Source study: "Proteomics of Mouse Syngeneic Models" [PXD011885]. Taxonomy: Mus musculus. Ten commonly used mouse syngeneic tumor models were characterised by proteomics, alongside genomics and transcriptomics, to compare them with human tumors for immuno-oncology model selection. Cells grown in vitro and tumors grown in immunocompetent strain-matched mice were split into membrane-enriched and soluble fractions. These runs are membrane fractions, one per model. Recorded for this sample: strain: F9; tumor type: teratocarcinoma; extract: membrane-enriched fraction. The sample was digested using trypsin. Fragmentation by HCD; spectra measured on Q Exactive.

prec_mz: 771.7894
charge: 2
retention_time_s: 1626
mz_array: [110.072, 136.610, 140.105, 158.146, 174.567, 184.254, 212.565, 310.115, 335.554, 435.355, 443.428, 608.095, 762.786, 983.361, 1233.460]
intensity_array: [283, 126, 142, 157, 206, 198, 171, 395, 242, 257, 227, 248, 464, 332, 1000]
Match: DGHSYC(cam)SSQGC(cam)ER
Match probability: 0.60
Measured neutral mass: 1541.564 Da
Labelled peaks:
  110.07 imm(H)
  310.12 b3
  762.79 p-H2O++
  983.36 y8
  1233.46 y10